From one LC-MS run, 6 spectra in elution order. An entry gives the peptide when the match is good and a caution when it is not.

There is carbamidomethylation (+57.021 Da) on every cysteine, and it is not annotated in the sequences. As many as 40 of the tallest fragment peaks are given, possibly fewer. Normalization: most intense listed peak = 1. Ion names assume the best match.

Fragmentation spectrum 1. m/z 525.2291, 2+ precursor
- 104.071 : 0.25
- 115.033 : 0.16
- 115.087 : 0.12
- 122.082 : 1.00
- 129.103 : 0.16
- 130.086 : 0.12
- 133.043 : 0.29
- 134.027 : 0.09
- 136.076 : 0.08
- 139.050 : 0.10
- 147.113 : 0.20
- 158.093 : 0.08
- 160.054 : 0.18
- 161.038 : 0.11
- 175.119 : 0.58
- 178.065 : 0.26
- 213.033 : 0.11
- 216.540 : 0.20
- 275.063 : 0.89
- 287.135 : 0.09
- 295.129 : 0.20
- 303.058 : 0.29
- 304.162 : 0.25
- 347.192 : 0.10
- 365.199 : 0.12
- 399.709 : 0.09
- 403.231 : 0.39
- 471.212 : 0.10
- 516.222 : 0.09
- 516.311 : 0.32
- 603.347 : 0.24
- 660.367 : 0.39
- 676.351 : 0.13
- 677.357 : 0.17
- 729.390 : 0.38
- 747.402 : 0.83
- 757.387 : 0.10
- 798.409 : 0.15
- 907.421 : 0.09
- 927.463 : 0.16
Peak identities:
* 175.119 = y1
* 304.162 = y2
* 403.231 = y3
* 516.311 = y4
* 603.347 = y5
* 660.367 = y6
* 729.390 = y7
* 365.199 = y7^2
* 158.093 = y1-17
* 287.135 = y2-17
* 303.058 = b2-18
* 133.043 = a1
* 516.222 = parent-18^2
Peptide candidates:
  CCS[Dehydrated]GSLVER, 90%
Elemental formula: C40H68N14O15S2 | Bonds covered: 7 of 8 | Protein match: Albumin (Alb, P07724)

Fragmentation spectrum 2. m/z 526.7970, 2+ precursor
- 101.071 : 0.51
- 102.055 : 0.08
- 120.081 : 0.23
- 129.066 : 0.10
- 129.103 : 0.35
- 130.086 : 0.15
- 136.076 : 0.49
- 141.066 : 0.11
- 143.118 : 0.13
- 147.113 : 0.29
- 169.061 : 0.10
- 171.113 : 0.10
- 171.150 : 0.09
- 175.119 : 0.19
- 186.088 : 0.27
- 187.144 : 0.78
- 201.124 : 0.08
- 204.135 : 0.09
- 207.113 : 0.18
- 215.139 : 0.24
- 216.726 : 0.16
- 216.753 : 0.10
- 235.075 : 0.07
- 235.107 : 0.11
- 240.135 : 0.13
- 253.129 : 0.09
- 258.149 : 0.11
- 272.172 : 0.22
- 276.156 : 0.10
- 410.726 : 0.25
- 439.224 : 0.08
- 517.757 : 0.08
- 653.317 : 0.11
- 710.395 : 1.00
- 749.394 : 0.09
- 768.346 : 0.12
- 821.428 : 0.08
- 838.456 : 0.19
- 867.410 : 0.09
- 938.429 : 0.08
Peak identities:
* 175.119 = y1
* 272.172 = y2
* 710.395 = y6
* 838.456 = y7
* 215.139 = b2
* 821.428 = y7-17
* 187.144 = a2
* 101.071 = imm(Q)
Peptide candidates:
  TLQPNQVPR, 98%
Elemental formula: C45H77N15O14 | Bonds covered: 4 of 8

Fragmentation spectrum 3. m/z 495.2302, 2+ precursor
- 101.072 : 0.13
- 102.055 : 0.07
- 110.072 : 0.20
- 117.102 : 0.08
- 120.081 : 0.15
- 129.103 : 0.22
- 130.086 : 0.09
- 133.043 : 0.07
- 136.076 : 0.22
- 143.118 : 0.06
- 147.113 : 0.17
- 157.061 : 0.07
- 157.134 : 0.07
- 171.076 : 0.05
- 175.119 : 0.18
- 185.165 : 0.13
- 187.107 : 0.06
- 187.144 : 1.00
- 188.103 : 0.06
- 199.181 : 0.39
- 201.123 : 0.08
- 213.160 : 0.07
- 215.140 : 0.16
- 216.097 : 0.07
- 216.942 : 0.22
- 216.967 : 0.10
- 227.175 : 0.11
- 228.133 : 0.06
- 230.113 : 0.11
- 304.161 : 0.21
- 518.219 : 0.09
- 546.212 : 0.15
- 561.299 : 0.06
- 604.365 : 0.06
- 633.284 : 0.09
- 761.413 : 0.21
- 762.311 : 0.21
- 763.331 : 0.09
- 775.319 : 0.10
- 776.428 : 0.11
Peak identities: no assignments
Peptide candidates: none found

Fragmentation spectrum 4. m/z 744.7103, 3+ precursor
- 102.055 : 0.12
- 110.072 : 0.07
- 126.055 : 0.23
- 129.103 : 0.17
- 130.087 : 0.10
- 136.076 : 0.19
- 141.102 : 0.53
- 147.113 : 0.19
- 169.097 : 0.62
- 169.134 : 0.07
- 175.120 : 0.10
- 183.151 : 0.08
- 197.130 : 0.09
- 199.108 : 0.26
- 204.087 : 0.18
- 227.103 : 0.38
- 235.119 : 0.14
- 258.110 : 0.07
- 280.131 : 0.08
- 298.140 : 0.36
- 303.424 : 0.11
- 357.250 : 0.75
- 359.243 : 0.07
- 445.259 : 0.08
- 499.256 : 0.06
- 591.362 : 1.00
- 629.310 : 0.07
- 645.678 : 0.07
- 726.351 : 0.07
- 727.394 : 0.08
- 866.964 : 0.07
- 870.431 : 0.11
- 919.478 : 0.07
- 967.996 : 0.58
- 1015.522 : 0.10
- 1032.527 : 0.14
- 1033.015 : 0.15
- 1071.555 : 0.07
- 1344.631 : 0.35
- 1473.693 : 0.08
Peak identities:
* 147.113 = y1
* 357.250 = y3
* 591.362 = y5
* 919.478 = y14^2
* 967.996 = y15^2
* 169.097 = b2
* 298.140 = b3
* 129.103 = y1-18
* 130.087 = y1-17
* 280.131 = b3-18
* 141.102 = a2
* 169.134 = internal PV-28
* 197.130 = internal PV
* 199.108 = internal PE-28
* 227.103 = internal PE
* 235.119 = internal PH
* 445.259 = internal PHPI
* 102.055 = imm(E)
* 110.072 = imm(H)
Peptide candidates:
  APEPVEIREN[HexNAc]STDPHPIK, 25%
  APEPVEIRENS[HexNAc]TDPHPIK, 5%
  something else, 70%

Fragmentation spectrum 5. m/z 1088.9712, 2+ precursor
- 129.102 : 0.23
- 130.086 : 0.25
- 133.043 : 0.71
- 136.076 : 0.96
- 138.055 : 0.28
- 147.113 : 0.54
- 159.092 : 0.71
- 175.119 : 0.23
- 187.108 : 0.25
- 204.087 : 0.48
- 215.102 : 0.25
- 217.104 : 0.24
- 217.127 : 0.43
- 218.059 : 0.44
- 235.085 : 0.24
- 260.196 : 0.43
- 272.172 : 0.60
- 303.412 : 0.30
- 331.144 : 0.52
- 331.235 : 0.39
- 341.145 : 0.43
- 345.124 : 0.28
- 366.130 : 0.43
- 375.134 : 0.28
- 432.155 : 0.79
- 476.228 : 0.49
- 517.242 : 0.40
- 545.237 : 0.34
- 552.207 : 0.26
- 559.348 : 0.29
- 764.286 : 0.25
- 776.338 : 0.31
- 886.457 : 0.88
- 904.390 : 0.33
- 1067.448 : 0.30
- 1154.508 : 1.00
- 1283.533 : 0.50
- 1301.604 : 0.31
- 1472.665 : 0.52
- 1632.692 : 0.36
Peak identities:
* 147.113 = y1
* 260.196 = y2
* 331.235 = y3
* 559.348 = y5
* 886.457 = y8
* 1301.604 = y12
* 1472.665 = y14
* 1632.692 = y15
* 215.102 = b2
* 375.134 = b3
* 432.155 = b4
* 545.237 = b5
* 129.102 = y1-18
* 130.086 = y1-17
* 187.108 = a2
* 517.242 = a5
* 331.144 = internal CGL
* 133.043 = imm(C(cam))
Peptide candidates:
  DVCGLCGNFN[Ammonia-loss]GNPDDDLALK, 35%
  DVCGLCGNFNGN[Ammonia-loss]PDDDLALK, 35%
  something else, 30%

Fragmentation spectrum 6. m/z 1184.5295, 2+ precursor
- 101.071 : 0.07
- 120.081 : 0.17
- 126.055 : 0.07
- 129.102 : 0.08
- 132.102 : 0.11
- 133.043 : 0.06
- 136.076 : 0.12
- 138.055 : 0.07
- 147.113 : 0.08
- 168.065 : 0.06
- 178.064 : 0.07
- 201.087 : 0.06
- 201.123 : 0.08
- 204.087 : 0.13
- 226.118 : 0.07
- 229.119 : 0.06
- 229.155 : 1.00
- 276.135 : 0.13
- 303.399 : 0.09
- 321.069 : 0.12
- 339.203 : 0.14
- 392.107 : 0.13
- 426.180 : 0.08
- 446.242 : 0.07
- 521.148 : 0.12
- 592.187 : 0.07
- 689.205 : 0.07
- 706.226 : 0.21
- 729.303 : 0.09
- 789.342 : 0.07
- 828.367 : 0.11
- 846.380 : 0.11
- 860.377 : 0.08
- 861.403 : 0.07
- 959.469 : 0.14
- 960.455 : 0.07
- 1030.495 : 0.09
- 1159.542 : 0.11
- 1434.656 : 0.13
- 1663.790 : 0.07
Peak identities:
* 132.102 = y1
* 229.155 = y2
* 321.069 = b2
* 392.107 = b3
* 521.148 = b4
* 592.187 = b5
* 706.226 = b6
* 339.203 = y3-18
* 689.205 = b6-17
* 133.043 = a1
* 201.087 = internal AE
* 201.123 = internal TV
* 226.118 = internal QP
* 276.135 = internal FQ
* 426.180 = internal PPAC
* 101.071 = imm(Q)
* 120.081 = imm(F)
* 136.076 = imm(Y)
Peptide candidates:
  CCAEANPPACYGTVLAEFQPL, 90%
Elemental formula: C102H154N26O33S3 | Bonds covered: 7 of 20 | Protein match: Albumin (Alb, P07724)

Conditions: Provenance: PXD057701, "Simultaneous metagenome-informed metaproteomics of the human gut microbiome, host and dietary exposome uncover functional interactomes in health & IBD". Organisms in this study: Homo sapiens and Mus musculus. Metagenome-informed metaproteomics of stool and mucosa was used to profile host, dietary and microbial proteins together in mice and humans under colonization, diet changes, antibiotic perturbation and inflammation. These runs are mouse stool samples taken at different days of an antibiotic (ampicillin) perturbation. Stool lysed in 5% SDS, S-trap tryptic digestion, Oasis HLB cleanup; nanoUPLC HSS T3 C18, 155 min gradient; Q Exactive HF-X data-dependent Top10 label-free acquisition. The peptides come from proteins digested with trypsin. Fragmentation by HCD.